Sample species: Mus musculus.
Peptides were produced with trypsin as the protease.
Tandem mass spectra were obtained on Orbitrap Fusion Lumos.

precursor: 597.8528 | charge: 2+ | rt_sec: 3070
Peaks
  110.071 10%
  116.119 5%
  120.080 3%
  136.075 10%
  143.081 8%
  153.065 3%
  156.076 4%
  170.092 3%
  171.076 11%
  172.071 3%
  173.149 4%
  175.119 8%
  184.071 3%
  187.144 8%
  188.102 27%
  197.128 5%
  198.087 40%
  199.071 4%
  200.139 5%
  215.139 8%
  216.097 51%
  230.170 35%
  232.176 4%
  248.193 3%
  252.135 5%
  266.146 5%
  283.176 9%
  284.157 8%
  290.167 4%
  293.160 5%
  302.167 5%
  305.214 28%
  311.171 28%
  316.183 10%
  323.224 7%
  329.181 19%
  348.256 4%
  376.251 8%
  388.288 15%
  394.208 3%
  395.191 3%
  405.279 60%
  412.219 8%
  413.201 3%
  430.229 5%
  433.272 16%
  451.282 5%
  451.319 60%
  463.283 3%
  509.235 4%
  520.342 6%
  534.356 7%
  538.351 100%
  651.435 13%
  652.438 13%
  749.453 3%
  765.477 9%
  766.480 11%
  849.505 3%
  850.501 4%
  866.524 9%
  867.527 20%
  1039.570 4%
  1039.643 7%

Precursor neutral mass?
A neutral mass of 1193.691 Da follows from (m/z − 1.00728) × 2.

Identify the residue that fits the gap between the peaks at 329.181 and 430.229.
The distance between the peaks is 101.048, which fits the residue mass of threonine (T), 101.048.

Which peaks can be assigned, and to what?
451.319 -> y1, 538.351 -> y2, 651.435 -> y3, 765.477 -> y4, 866.524 -> y5, 216.097 -> b2, 329.181 -> b3, 430.229 -> b4, 520.342 -> y2-H2O, 849.505 -> y5-NH3, 198.087 -> b2-H2O, 199.071 -> b2-NH3, 311.171 -> b3-H2O, 412.219 -> b4-H2O, 413.201 -> b4-NH3, 188.102 -> a2, 187.144 -> internal TI-CO, 197.128 -> internal TI-H2O, 215.139 -> internal TI, 316.183 -> internal TIT, 305.214 -> whole tag

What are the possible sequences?
NTITNLSK(+304.21) - 99%

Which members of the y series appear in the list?
y1, y2, y3, y4 and y5.

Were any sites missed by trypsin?
No site was missed.

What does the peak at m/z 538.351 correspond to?
The m/z 538.351 peak is y2, meaning the last 2 residues (SK), charge 1+.

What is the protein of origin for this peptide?
DNA topoisomerase 1 (Top1, Q04750), residues 294 to 301.